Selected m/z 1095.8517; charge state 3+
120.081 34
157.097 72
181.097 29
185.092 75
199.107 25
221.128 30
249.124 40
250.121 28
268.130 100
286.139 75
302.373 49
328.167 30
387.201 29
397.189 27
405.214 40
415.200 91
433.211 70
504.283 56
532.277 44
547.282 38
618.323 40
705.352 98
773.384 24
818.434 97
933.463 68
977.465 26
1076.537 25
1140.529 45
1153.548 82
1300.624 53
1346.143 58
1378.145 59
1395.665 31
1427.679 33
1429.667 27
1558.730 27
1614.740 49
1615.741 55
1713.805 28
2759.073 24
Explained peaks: y_5 547.282 | y_6 +A 618.323 | y_7 +S 705.352 | y_8 +I 818.434 | y_9 +D 933.463 | y_11 +GY 1153.548 | y_12 +F 1300.624 | y_13 +E 1429.667 | y_16 +GGA 1614.740 | y_17 +V 1713.805 | b_2 +SP 185.092 | b_3 +T 286.139 | b_4 +F 433.211 | b_5 +V 532.277 | b_3-18 268.130 | b_4-18 415.200 | a_2 157.097 | a_4 405.214 | a_5 504.283 | int PT-18 181.097 | int PT 199.107 | int TF-28 221.128 | int TF 249.124 | Imm-F 120.081 | y_16 13C 1615.741
Candidate sequences:
1) SPTFVGDLTM(+15.99)AHEGIVGGAEFGYDISAGS(+27.99)ISR (very low, 20%)
2) SPTFVGDLTM(+15.99)AHEGIVGGAEFGYDISAGSIS(+27.99)R (very low, 20%)
The site of the modification is ambiguous.

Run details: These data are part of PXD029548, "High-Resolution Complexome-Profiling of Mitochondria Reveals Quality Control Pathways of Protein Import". The sample material stems from Saccharomyces cerevisiae. Sample details: material: isolated mitochondria; extract: digitonin-solubilised protein complexes, blue native gel slice; fraction: gel slice 113. enzyme=trypsin. Source instrument: Orbitrap Exploris 480.